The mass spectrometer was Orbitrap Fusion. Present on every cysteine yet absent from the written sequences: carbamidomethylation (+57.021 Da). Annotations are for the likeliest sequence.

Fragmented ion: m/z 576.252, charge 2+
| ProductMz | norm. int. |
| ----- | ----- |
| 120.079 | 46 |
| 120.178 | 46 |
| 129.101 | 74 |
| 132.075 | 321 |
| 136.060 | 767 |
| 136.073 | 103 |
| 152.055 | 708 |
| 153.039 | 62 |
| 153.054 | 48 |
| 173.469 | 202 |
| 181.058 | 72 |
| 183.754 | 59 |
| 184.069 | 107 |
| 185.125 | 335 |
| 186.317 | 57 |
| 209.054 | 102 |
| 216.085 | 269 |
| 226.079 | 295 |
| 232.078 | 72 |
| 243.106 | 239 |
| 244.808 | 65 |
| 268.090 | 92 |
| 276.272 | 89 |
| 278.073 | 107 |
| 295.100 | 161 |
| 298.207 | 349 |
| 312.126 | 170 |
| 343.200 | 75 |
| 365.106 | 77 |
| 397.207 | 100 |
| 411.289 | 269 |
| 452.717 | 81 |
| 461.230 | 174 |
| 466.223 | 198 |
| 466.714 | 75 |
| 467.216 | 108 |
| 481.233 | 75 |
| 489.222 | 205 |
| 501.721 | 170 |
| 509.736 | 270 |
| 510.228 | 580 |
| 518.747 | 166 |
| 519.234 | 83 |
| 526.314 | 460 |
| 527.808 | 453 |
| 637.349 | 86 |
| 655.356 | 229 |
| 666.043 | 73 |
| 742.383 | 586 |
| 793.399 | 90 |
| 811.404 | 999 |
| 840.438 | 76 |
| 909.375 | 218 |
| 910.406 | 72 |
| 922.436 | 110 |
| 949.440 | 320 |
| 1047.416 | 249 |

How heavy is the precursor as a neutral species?
Neutral mass = 2 × (m/z − 1.00728) = 1150.489 Da.

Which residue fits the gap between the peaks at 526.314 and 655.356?
The gap comes to 129.042. The residue that fits is glutamate (E), residue mass 129.043.

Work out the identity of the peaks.
185.125	y1 +R[+10.0083]
298.207	y2 +L
411.289	y3 +I
526.314	y4 +D
655.356	y5 +E
742.383	y6 +S
909.375	y7 +S[+79.9663]
243.106	b2 +NQ
637.349	y5-H2O
811.404	y7-H3PO4
226.079	b2-NH3
312.126	b3-H3PO4

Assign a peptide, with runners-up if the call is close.
NQS[+79.9663]SEDILR[+10.0083]
P(correct): 0.99